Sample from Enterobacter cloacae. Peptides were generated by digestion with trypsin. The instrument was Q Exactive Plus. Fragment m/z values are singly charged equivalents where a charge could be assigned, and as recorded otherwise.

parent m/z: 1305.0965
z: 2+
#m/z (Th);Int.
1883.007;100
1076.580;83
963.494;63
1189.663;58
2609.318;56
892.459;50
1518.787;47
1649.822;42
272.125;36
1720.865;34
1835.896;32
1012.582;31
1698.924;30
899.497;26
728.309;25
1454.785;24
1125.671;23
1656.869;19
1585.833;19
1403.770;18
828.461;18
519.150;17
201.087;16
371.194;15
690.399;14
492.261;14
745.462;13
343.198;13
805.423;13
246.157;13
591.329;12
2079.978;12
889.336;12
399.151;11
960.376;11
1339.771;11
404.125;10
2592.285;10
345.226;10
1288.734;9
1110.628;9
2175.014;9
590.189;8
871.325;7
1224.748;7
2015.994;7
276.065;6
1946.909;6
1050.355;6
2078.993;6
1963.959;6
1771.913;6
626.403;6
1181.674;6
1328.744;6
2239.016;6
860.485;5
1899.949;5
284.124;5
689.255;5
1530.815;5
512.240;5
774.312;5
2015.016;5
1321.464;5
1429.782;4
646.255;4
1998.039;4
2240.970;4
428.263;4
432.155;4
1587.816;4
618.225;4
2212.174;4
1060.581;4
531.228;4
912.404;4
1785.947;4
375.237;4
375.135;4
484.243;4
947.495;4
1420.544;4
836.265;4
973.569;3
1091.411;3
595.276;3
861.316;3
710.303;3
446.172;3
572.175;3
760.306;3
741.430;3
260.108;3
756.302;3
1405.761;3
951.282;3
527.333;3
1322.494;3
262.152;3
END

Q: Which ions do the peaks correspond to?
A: 246.16: y2+ +AR, 345.23: y3+ +V, 492.26: y4+ +M(+15.99), 591.33: y5+ +V, 690.40: y6+ +V, 805.42: y7+ +D, 892.46: y8+ +S, 963.49: y9+ +A, 1076.58: y10+ +L, 1189.66: y11+ +I, 1288.73: y12+ +V, 1403.77: y13+ +D, 1518.79: y14+ +D, 1649.82: y15+ +M, 1720.87: y16+ +A, 1835.90: y17+ +D, 1963.96: y18+ +Q, 2078.99: y19+ +D, 2239.02: y20+ +C(+57.02), 201.09: b2+ +AE, 272.13: b3+ +A, 371.19: b4+ +V, 531.23: b5+ +C(+57.02), 646.26: b6+ +D, 774.31: b7+ +Q, 889.34: b8+ +D, 960.38: b9+ +A, 1091.41: b10+ +M, 1321.46: b12+ +DD, 1420.54: b13+ +V, 428.26: y4-CH4SO+, 527.33: y5-CH4SO+, 626.40: y6-CH4SO+, 741.43: y7-CH4SO+, 828.46: y8-CH4SO+, 899.50: y9-CH4SO+, 1012.58: y10-CH4SO+, 1125.67: y11-CH4SO+, 1339.77: y13-CH4SO+, 1454.79: y14-CH4SO+, 1585.83: y15-CH4SO+, 1656.87: y16-CH4SO+, 1899.95: y18-CH4SO+, 1946.91: y18-NH3+, 2175.01: y20-CH4SO+, 756.30: b7-H2O+, 871.33: b8-H2O+, 343.20: a4+, 260.11: int. VC(+57.02), 276.07: int. C(+57.02)D, 375.14: int. VC(+57.02)D, 404.13: int. C(+57.02)DQ, 446.17: int. AVC(+57.02)D, 519.15: int. C(+57.02)DQD

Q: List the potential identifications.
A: AEAVC(+57.02)DQDAMDDVILASDVVM(+15.99)VAR - 99%

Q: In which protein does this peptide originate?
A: Pyruvate kinase (pykA, A0A144H090), residues 227 to 250 (not unique: other genes encoding it, 2).